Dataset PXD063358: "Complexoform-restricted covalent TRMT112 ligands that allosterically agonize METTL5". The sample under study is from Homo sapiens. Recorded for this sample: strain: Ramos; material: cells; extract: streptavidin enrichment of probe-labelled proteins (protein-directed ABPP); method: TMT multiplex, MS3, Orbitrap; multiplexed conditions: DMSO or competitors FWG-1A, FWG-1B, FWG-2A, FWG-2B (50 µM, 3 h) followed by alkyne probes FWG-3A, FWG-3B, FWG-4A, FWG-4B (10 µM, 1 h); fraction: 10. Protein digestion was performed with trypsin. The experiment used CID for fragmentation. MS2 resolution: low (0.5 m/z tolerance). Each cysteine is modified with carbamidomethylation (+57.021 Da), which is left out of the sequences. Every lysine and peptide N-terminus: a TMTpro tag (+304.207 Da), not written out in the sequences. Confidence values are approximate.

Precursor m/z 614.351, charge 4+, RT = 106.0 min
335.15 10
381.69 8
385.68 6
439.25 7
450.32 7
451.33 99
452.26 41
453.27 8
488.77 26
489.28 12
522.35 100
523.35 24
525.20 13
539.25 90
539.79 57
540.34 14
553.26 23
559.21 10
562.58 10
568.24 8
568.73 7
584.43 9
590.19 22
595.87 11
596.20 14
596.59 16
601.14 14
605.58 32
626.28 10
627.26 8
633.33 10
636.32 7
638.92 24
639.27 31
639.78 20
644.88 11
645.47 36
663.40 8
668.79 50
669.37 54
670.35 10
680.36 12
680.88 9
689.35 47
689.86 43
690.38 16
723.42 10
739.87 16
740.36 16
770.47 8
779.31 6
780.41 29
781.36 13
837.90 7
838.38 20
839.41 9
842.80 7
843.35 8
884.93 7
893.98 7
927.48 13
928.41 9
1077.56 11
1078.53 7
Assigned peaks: 451.33 is y1, 522.35 is y2, 669.37 is y3, 770.47 is y4, 385.68 is y4^2, 689.35 is y10^2, 739.87 is y11^2, 837.90 is y13^2, 636.32 is b3, 723.42 is b4, 780.41 is b5, 439.25 is b6^2, 1077.56 is b8, 539.25 is b8^2, 893.98 is b15^2, 523.35 is y2+i, 670.35 is y3+i, 781.36 is b5+i, 1078.53 is b8+i
Best match: FPSSGPVTPQPTALTFAK
Probability correct: 99%
Alternative assignments: nothing close
Mods: only the fixed ones
Monoisotopic mass: 2453.3815 Da
Bonds covered: 10 of 17
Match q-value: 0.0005
Protein match: Lipid droplet-regulating VLDL assembly factor AUP1 (AUP1, Q9Y679)
Residues: 360-377
Taxon: Homo sapiens
Stretches of unproven order: F1-S3, P9-L14